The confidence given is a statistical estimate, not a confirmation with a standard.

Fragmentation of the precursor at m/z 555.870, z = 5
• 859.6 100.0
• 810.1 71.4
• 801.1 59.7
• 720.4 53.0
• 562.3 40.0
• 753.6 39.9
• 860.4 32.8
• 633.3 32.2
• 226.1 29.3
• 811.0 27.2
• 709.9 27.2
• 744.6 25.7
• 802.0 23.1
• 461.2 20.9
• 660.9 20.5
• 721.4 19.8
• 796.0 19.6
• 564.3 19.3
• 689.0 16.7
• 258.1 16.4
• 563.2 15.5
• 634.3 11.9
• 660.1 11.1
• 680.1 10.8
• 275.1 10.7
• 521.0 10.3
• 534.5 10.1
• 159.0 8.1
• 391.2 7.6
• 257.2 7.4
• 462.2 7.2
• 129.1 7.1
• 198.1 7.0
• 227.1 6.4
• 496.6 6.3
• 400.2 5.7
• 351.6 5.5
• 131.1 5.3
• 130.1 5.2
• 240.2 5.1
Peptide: RENFC[Glutathione]NIHVSLVPQLSATGEQK
How sure: 75%
Peak identities:
257.2 y2-18
258.1 a2 or y2-17
275.1 y2
400.2 b3
461.2 y4
462.2 y4 13C
562.3 y5
563.2 y5 13C
633.3 y6
634.3 y6 13C
709.9 b9^2+
720.4 y7
721.4 y7 13C
753.6 b10^2+
801.1 b11-18^2+
810.1 b11^2+
859.6 b12^2+

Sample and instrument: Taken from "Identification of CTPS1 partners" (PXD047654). Origin (species): Homo sapiens. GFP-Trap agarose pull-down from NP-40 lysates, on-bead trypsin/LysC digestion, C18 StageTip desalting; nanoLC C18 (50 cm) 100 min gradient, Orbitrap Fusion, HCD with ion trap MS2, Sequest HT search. Sample conditions: strain: HEK293T; material: cells; extract: GFP-Trap immunoprecipitate, on-bead tryptic digest. The enzyme used for digestion was trypsin. MS2 spectra: HCD, acquired on Orbitrap Fusion. The fragment scans are low resolution (about ±0.5 m/z).